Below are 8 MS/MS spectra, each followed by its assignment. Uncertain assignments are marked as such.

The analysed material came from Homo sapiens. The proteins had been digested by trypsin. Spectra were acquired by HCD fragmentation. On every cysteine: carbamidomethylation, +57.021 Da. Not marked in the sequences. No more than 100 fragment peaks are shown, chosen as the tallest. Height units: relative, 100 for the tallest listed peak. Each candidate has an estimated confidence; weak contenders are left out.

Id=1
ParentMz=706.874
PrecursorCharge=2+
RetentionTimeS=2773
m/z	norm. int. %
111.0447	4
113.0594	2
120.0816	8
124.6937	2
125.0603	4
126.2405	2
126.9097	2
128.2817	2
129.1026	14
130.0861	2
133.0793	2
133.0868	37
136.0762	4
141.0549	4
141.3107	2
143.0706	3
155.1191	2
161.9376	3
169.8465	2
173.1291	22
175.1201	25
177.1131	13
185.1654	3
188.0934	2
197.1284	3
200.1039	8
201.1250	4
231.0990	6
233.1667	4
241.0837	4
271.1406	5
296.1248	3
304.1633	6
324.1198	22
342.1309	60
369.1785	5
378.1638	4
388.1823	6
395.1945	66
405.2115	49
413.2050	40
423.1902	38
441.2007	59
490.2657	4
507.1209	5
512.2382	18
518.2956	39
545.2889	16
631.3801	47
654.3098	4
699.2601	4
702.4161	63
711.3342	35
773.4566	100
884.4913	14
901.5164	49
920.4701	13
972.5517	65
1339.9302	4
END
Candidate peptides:
1. (-17.03)-QETVAQAALLTER, probability 99%
PTMs: cyclisation to pyroglutamate on the N-terminus; Backbone bonds with an ion: 11 of 12; Protein match: Kinesin-like protein KIFC1 (KIFC1, Q9BW19); Protein positions: 274-286
Ion assignments:
int TV-CO	173.13
y1	175.12
int AQ	200.10
int TV	201.13
int ET	231.10
b2	241.08
int AQA	271.14
y2	304.16
b3-H2O	324.12
b3	342.13
y3-NH3	388.18
y3	405.21
a4	413.21
b4-H2O	423.19
b4	441.20
b5	512.24
y4	518.30
y5	631.38
y6	702.42
b7	711.33
y7	773.46
y8-NH3	884.49
y8	901.52
y9	972.55

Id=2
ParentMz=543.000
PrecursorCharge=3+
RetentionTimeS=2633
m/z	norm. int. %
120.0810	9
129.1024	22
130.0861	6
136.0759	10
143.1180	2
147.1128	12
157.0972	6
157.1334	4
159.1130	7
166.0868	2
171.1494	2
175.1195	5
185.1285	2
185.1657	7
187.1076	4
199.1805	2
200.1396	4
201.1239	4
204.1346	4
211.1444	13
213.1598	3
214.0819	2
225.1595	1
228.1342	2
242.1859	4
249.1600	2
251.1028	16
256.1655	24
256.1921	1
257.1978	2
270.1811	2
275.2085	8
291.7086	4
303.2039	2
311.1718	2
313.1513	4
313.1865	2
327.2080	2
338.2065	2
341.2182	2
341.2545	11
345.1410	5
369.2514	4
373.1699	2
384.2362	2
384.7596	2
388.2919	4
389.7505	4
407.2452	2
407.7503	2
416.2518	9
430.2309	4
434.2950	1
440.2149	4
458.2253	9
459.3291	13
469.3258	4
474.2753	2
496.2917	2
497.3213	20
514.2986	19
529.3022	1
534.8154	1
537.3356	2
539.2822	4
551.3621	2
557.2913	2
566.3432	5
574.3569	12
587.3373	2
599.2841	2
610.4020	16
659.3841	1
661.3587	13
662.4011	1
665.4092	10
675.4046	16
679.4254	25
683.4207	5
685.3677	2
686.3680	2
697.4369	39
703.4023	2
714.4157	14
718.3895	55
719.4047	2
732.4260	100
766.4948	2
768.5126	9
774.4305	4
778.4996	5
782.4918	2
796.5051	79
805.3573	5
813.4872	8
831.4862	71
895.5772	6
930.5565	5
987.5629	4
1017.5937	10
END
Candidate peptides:
1. LRNILSVVGTDALKK, probability 99%
PTMs: none; Backbone bonds with an ion: 12 of 14; Protein match: U4/U6 small nuclear ribonucleoprotein Prp4 (PRPF4, O43172); Protein positions: 133-147
Ion assignments:
y1-H2O	129.10
y1-NH3	130.09
y1	147.11
int AL-CO	157.13
int SV-CO	159.11
int AL	185.13
int SV	187.11
int NI-CO	200.14
int LS	201.12
int NI	228.13
int LK	242.19
y2-H2O	257.20
y2	275.21
y6++	338.21
int NIL	341.22
int GTDA	345.14
int VGTD	373.17
b3	384.24
y3	388.29
b7-H2O++	389.75
y8-H2O++	407.25
y8++	416.25
y4	459.33
a4	469.33
b4	497.32
y5	574.36
b5	610.40
y6	675.40
b6-H2O	679.43
b6	697.44
y7-H2O	714.42
y7	732.43
a7	768.51
b7-H2O	778.50
b7	796.51
y8-H2O	813.49
y8	831.49
b8	895.58
y9	930.56
y10	1017.59
Probable second peptide in the scan: VGVIGFPNVGK/2 at m/z 543.82, with b2 157.10, y2 204.13, b3 256.17, y3 303.20, b4 369.25, y5 514.30, y7 718.39, y10 987.56

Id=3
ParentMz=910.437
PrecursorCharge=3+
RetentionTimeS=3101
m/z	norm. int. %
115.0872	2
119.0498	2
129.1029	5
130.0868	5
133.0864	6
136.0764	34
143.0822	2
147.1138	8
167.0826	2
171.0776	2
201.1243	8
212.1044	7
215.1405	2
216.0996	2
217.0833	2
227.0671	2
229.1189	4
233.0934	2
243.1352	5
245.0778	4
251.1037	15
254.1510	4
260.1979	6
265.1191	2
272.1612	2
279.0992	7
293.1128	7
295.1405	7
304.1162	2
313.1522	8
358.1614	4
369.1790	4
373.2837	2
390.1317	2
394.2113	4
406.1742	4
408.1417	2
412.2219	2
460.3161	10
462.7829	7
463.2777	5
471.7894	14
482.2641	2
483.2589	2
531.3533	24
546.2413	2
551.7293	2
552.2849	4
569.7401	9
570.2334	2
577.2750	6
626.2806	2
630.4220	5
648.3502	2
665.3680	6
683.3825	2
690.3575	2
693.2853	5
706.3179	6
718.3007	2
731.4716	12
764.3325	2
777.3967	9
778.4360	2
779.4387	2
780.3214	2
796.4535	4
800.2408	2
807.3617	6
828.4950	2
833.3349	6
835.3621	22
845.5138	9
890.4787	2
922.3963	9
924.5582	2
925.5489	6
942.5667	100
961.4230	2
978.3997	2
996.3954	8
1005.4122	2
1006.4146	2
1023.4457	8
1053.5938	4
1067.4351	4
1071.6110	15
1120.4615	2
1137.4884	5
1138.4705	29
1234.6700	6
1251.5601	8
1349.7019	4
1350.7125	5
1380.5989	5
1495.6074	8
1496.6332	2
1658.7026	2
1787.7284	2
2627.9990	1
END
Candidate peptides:
1. AAYDREESTN(+0.98)LEDYEPNTVASLLK, probability 99%
PTMs: deamidation on N10; Backbone bonds with an ion: 20 of 23; Protein match: RalA-binding protein 1 (RALBP1, Q15311); Protein positions: 245-268
Ion assignments:
a2	115.09
y1-H2O	129.10
y1-NH3	130.09
imm Y	136.08
b2	143.08
y1	147.11
int TV	201.12
int PN	212.10
int LE-CO	215.14
int NT	216.10
int ES	217.08
int ED-H2O	227.07
int N(+0.98)L	229.12
int LE	243.14
int ED	245.08
int YD-CO	251.10
int TVA-H2O	254.15
y2	260.20
int YE-CO	265.12
int TVA	272.16
int YD	279.10
int YE	293.11
int PNT-H2O	295.14
int STN(+0.98)	304.12
int PNT	313.15
int N(+0.98)LE	358.16
y3	373.28
int EDY-H2O	390.13
int EDY	408.14
int PNTV	412.22
y4	460.32
y9-H2O++	462.78
y9-NH3++	463.28
y9++	471.79
int PNTVA	483.26
y5	531.35
b10++	569.74
b5	577.28
b11++	626.28
y6	630.42
b6	706.32
y7	731.47
y8-NH3	828.50
b7	835.36
y8	845.51
b8	922.40
y9-H2O	924.56
y9-NH3	925.55
y9	942.57
b9-NH3	1006.41
b9	1023.45
y10-H2O	1053.59
y10	1071.61
b10-H2O	1120.46
b10	1138.47
y11	1234.67
b11	1251.56
y12	1349.70
y12 iso1	1350.71
b12	1380.60
b14	1658.70
b15	1787.73

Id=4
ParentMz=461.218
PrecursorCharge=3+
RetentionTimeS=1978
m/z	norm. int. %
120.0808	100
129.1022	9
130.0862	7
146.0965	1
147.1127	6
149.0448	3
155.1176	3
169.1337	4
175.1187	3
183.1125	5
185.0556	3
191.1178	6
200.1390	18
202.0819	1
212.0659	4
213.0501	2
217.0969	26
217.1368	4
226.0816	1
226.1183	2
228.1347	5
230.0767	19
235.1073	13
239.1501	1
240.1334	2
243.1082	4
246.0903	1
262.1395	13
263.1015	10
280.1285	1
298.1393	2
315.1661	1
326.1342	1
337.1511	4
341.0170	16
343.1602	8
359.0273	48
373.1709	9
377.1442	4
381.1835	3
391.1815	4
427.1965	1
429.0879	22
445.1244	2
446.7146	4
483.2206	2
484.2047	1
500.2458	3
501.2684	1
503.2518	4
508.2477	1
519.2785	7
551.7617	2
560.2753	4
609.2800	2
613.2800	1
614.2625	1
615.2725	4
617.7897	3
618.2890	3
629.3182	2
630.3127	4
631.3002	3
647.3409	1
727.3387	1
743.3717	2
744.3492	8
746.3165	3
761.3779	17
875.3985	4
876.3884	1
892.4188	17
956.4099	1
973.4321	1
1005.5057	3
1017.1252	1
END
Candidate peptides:
1. FDNLMNQKEDK, probability 99%
PTMs: none; Backbone bonds with an ion: 10 of 10; Protein match: Structural maintenance of chromosomes protein 5 (SMC5, Q8IY18); Protein positions: 445-455
Ion assignments:
imm F	120.08
y1-H2O	129.10
y1-NH3	130.09
y1	147.11
int NL-CO	200.14
int DN-CO	202.08
int NL	228.13
int DN	230.08
a2	235.11
int NQ	243.11
int MN	246.09
y2	262.14
b2	263.10
y5-H2O++	315.17
int DNL	343.16
y3-H2O	373.17
b3	377.14
y3	391.18
y7++	446.71
int NQKE	500.25
y4-H2O	501.27
y8++	503.25
y4	519.28
y9++	560.28
y10-NH3++	609.28
y10++	617.79
y10++ iso1	618.29
y5-H2O	629.32
y5-NH3	630.31
y5	647.34
y6-H2O	743.37
y6-NH3	744.35
y6	761.38
y7-NH3	875.40
y7	892.42
y8	1005.51

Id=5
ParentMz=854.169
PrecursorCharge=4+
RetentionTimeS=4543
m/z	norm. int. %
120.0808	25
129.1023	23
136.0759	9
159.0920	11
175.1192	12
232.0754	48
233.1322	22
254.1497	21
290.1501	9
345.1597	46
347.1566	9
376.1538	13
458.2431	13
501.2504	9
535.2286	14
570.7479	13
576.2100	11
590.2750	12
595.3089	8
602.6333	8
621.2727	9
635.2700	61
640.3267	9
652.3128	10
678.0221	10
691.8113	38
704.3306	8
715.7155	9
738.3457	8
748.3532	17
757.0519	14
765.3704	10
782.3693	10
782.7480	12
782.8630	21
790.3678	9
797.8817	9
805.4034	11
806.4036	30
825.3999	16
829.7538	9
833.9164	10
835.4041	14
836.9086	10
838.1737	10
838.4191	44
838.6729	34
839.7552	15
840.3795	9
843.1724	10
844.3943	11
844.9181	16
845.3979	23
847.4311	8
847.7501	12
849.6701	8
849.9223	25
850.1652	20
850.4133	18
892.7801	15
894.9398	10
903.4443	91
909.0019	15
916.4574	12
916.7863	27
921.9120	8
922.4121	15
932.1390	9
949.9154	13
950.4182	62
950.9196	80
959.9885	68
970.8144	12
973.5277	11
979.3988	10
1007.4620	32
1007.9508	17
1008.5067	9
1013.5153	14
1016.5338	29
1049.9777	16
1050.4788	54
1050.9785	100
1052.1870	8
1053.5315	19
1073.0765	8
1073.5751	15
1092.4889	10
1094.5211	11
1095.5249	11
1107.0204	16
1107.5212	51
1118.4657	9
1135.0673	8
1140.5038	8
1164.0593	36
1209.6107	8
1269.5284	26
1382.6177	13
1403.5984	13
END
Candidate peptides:
1. M(+15.99)IDKYASEDAELLLVGNKLDCETDREITR, probability 99%
PTMs: oxidation on M1; Backbone bonds with an ion: 14 of 28; Protein match: Ras-related protein Rab-12 (RAB12, Q6IQ22); Protein positions: 139-167
Ion assignments:
imm Y	136.08
y1	175.12
a2	233.13
b3	376.15
y8-H2O++	501.25
b9++	535.23
b10++	570.75
y9++	590.28
y15+++	602.63
b11++	635.27
y16+++	640.33
y17+++	678.02
b12++	691.81
y11++	704.33
y18+++	715.72
b6	738.35
b13++	748.35
y13++	825.40
precursor-CH4SO++++	838.17
y14-NH3++	845.40
precursor-H2O++++	849.67
precursor-H2O++++ iso1	849.92
y23+++	892.78
y15-NH3++	894.94
y15++	903.44
y24+++	916.46
y24+++ iso1	916.79
y16++	959.99
y25+++	970.81
y26+++	1013.52
y17++	1016.53
y18++	1073.08
y18++ iso1	1073.58
b11	1269.53
b12	1382.62

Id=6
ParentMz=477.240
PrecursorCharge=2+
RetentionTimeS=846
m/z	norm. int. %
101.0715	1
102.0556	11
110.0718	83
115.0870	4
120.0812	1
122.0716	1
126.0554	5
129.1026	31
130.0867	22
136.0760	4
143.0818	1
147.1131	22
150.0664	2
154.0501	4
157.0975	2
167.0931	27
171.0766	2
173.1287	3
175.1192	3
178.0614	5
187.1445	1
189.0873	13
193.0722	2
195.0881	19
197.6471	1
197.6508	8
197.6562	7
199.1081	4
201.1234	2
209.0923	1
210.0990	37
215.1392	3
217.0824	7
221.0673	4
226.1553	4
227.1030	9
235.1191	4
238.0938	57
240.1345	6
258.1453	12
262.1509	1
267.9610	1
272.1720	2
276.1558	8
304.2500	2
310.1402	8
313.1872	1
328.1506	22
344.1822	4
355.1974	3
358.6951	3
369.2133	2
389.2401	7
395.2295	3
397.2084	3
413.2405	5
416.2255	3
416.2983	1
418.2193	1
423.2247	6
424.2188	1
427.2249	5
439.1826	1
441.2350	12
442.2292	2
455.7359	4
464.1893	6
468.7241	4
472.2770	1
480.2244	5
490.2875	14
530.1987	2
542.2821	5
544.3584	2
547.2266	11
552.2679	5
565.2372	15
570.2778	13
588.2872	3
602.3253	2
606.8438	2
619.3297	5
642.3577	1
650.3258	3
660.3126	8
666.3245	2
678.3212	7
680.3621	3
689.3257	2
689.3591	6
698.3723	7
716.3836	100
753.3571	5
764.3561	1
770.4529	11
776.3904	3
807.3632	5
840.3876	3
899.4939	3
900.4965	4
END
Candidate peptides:
1. (+43.01)-GHPETLEK, probability 99%
PTMs: carbamylation on the N-terminus; Backbone bonds with an ion: 7 of 7; Protein match: Myoglobin (MB, P02144); Protein positions: 36-43
Ion assignments:
imm E	102.06
imm H	110.07
y1-H2O	129.10
y1-NH3	130.09
y1	147.11
int TL-CO	187.14
int PE-CO	199.11
int PE-H2O	209.09
a2	210.10
int TL	215.14
int PE	227.10
int HP	235.12
b2	238.09
y2-H2O	258.15
y2	276.16
int PET-H2O	310.14
int PET	328.15
int ETL	344.18
y6++	358.70
y3	389.24
y7-H2O++	418.22
y7++	427.22
int PETL	441.24
b4	464.19
precursor-NH3++	468.72
y4-H2O	472.28
y4	490.29
b5-H2O	547.23
b5	565.24
int PETLE	570.28
y5	619.33
a6	650.33
b6-H2O	660.31
b6	678.32
y6-H2O	698.37
y6	716.38
b7	807.36

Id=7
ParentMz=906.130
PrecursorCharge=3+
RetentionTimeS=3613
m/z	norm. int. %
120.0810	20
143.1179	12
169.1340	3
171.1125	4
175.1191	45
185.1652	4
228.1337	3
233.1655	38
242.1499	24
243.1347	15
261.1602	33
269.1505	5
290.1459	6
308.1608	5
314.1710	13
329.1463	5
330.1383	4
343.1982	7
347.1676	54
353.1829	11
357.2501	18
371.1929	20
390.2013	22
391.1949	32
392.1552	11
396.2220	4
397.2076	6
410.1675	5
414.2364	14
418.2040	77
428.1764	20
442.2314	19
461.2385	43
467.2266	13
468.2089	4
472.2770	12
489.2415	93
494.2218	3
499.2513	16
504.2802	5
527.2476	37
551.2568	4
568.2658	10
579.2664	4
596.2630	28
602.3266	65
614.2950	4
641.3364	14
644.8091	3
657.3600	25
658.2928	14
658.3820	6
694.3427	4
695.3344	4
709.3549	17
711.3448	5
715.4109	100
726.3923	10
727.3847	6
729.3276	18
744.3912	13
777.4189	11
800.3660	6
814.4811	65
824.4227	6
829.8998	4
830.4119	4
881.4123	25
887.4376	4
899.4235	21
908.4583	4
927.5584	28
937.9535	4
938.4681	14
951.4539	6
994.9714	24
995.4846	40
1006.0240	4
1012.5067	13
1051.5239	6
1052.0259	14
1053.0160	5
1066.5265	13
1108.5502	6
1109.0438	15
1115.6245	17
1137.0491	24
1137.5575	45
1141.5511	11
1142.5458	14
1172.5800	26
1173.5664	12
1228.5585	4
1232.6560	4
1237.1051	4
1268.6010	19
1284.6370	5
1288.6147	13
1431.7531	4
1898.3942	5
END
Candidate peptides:
1. FLEAPVSGNQQLSNDGMLVILAAGDR isolated at M+1, probability 90%
PTMs: none; Backbone bonds with an ion: 15 of 25; Protein match: Cytokine-like nuclear factor N-PAC (GLYR1, Q49A26); Protein positions: 382-407
Ion assignments:
imm F	120.08
y1	175.12
a2	233.17
int QL	242.15
int LE	243.13
b2	261.16
y2	290.15
int LEA	314.17
y3-NH3	330.14
y3	347.17
b3	390.20
int EAPV	397.21
y4	418.20
b4	461.24
y5	489.24
y6	602.33
b6	657.36
y7	715.41
b7	744.39
y8	814.48
y9	927.56
y11	1115.62

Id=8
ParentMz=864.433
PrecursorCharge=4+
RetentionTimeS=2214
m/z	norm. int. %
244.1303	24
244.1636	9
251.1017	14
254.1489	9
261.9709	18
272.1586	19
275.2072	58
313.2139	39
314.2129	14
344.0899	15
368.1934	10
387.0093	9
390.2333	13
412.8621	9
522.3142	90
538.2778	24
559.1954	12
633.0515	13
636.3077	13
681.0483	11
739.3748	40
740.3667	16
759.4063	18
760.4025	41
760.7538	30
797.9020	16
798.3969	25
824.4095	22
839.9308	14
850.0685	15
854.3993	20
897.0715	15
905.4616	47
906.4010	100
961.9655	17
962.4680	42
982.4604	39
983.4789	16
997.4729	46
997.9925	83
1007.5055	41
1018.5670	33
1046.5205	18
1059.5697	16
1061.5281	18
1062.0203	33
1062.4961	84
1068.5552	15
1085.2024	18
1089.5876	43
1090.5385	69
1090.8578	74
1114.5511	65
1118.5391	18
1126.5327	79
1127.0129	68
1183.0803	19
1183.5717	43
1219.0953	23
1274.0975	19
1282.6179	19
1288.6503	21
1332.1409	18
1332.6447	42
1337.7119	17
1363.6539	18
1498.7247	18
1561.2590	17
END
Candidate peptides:
1. LASYLDKVQALEEANNDLENKIQDWYDKK isolated at M+1, probability 65%
2. LASYLDKVQALEEANNDLEN(+0.98)KIQDWYDKK, probability 10%
3. LASYLDKVQALEEANN(+0.98)DLENKIQDWYDKK, probability 5%
4. LASYLDKVQALEEAN(+0.98)NDLENKIQDWYDKK, probability 5%
Protein match: Keratin, type I cytoskeletal 9 (KRT9, P35527); Protein positions: 164-192
Ion assignments for the leading candidate:
a3	244.16
b3-H2O	254.15
b3	272.16
y2	275.21
y3	390.23
y5	739.37
y6	854.40
y15++	961.97
y15++ iso1	962.47
y7	982.46
y16++	997.47
b9	1018.57
y26+++	1061.53
y17++	1062.02
b10	1089.59
y27+++	1090.54
y18++	1126.53
y19++	1183.08
y19++ iso1	1183.57
y21-NH3++	1274.10
y21++	1282.62
y22++	1332.14
y22++ iso1	1332.64